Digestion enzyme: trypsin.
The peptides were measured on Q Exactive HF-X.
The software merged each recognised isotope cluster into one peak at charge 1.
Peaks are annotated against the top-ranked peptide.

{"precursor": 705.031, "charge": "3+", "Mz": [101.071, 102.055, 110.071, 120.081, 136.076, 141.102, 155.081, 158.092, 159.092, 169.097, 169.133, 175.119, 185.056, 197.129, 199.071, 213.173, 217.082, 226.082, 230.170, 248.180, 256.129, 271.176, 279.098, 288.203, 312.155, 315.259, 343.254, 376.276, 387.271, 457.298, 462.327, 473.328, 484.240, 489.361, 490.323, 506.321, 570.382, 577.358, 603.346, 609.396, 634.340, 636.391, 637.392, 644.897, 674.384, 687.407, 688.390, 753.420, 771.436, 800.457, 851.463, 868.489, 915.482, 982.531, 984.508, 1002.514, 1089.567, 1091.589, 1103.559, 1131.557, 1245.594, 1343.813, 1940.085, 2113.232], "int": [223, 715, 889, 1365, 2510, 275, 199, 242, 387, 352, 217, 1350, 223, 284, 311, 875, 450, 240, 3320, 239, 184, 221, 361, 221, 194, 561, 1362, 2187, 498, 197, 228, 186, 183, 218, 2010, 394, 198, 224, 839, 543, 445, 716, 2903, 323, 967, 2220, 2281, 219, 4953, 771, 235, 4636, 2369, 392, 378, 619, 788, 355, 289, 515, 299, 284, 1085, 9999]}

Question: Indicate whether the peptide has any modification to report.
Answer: Yes, as follows: a TMT 6/10/11-plex tag on the N-terminus.

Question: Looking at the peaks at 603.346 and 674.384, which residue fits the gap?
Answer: The gap equals 71.038 and corresponds to alanine (A), which has a residue mass of 71.037.

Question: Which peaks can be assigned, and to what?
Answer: 102.055 [E immonium], 120.081 [F immonium], 136.076 [Y immonium], 141.102 [int PA-CO], 158.092 [y1-NH3], 169.097 [int PA], 175.119 [y1], 199.071 [int SE-H2O], 217.082 [int SE], 230.170 [intact tag], 256.129 [int PAS], 271.176 [y2-NH3], 279.098 [int YD], 288.203 [y2], 315.259 [a1], 343.254 [b1], 387.271 [y3], 462.327 [a2], 484.240 [int PASEV], 490.323 [b2], 603.346 [y5], 609.396 [a3], 637.392 [b3], 674.384 [y6], 753.420 [y7-H2O], 771.436 [y7], 800.457 [b4], 851.463 [y8-NH3], 868.489 [y8], 915.482 [b5], 982.531 [y9], 984.508 [b6-H2O], 1002.514 [b6], 1103.559 [a7], 1131.557 [b7], 1245.594 [b8]

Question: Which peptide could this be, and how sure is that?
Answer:
#1 (+229.16)-IFFYDSENPPASEVLR (near certain)

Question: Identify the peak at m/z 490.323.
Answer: At m/z 490.323: b2, corresponding to the first 2 residues (IF), charge 1+.

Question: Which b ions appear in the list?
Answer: b1, b2, b3, b4, b5, b6, b7 and b8.

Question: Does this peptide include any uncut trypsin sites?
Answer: It has none.

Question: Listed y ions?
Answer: y1, y2, y3, y5, y6, y7, y8 and y9.